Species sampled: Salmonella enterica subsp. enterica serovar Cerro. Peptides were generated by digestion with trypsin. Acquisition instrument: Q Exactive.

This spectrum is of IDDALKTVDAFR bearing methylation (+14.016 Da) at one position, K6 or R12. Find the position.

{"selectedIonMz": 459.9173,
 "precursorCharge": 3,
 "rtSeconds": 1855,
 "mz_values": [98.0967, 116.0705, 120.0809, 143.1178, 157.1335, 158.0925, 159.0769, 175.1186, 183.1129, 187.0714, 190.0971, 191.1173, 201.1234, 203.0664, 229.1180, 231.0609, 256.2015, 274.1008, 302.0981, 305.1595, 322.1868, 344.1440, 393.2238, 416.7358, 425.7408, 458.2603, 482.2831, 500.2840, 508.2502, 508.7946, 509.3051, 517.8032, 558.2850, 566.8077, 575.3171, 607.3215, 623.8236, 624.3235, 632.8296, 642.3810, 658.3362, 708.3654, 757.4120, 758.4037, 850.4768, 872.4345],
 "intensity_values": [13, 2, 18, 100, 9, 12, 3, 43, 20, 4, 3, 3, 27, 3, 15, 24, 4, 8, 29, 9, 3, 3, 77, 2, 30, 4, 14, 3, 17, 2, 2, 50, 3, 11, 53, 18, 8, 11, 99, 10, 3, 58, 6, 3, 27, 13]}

The answer is K6, corresponding to IDDALK(+14.02)TVDAFR. The modification must be on K6, not on R12, to fit y1 at 175.1186, y3 at 393.2238 and y6 at 708.3654.

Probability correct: 0.90
What each peak is: 120.08 (imm(F)), 158.09 (y1-17), 159.08 (int(DA-28)), 175.12 (y1), 187.07 (int(DA)), 201.12 (a2), 203.07 (int(DD-28)), 229.12 (b2), 231.06 (int(DD)), 256.20 (int(LK(+14.02))), 302.10 (int(DDA)), 305.16 (y2-17), 322.19 (y2), 344.14 (b3), 393.22 (y3), 416.74 (y7-18^2), 425.74 (y7^2), 458.26 (int(K(+14.02)TVD)), 482.28 (y8^2), 508.25 (y4), 508.79 (y9-18^2), 517.80 (y9^2), 566.81 (y10-17^2), 575.32 (y10^2), 607.32 (y5), 623.82 (y11-18^2), 624.32 (y11-18^2 13C), 632.83 (y11^2), 708.37 (y6), 850.48 (y7)